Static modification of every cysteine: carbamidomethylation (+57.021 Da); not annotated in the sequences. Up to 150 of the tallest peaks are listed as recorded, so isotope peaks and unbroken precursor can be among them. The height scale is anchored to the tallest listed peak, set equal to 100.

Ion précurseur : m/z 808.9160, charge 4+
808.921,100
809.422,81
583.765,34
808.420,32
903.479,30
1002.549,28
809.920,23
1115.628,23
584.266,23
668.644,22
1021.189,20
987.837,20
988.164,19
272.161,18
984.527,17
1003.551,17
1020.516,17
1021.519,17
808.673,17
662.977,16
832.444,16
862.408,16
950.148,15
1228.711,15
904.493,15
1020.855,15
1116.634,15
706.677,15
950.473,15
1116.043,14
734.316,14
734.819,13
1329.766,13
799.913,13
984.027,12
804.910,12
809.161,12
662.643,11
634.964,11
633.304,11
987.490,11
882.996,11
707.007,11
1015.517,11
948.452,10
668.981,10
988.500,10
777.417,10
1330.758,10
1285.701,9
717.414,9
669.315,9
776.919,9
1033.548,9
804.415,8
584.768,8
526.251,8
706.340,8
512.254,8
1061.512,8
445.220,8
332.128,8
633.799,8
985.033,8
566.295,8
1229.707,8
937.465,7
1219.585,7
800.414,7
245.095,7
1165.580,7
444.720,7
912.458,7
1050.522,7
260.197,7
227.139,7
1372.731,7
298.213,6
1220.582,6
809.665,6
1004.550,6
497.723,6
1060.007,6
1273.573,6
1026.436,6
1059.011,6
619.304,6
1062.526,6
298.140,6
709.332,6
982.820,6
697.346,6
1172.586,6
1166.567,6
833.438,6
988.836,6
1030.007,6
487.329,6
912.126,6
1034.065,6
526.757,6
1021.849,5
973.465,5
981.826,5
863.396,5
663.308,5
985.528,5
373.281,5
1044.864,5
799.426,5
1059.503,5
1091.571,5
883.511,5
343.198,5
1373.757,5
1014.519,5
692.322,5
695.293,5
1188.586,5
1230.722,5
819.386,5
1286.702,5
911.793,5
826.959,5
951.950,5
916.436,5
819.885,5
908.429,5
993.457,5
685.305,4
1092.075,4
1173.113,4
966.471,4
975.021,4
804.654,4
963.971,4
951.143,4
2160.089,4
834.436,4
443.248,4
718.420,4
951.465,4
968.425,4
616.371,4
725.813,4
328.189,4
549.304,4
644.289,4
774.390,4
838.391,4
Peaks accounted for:
260.197	y2 +LK
373.281	y3 +L
487.329	y4 +N
616.371	y5 +E
717.414	y6 +T
832.444	y7 +D
903.479	y8 +A
1002.549	y9 +V
1115.628	y10 +I
1228.711	y11 +L
1329.766	y12 +T
882.996	y16²⁺
984.027	y18²⁺ +SD
1033.548	y19²⁺ +V
1172.586	y21²⁺ +YD
987.490	y26³⁺
1020.516	y27³⁺ +V
272.161	b3 +TAV
774.390	b7
444.720	b8²⁺ +N
526.251	b9²⁺ +Y
583.765	b10²⁺ +D
633.304	b11²⁺ +V
734.316	b13²⁺ +SD
819.386	b15²⁺ +LG
951.950	b17²⁺ +QH
634.964	b17³⁺
668.644	b18³⁺ +T
1059.011	b19²⁺ +L
706.340	b19³⁺
984.527	y9-H2O
549.304	y10-H2O²⁺
975.021	y18-H2O²⁺
725.813	b13-NH3²⁺
993.457	b18-H2O²⁺
804.415	precursor-NH3⁴⁺
328.189	internal-VID
445.220	b8²⁺+i
526.757	b9²⁺+i
584.266	b10²⁺+i
584.768	b10²⁺+2i
633.799	b11²⁺+i
668.981	b18³⁺+i
669.315	b18³⁺+2i
706.677	b19³⁺+i
707.007	b19³⁺+2i
718.420	y6+i
734.819	b13²⁺+i
819.885	b15²⁺+i
985.528	y9-H2O+i
1003.551	y9+i
1004.550	y9+2i
1020.855	y27³⁺+i
1021.189	y27³⁺+2i
1021.519	y27³⁺+3i
1116.634	y10+i
1229.707	y11+i
1330.758	y12+i
Sequence: TAVIDHHNYDVSDLGQHTLIVADTENLLK via the M+1 peak, probability 45%; or TAVIDHHNYDVSDLGQ[Deamidated]HTLIVADTENLLK, probability 40%
Measured neutral mass: 3231.635 Da (M+1 peak)

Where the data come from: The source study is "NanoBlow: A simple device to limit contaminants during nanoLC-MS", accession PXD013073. Taxonomy: Mus musculus. Protease used: trypsin. Fragment spectra were generated by HCD and measured on Q Exactive.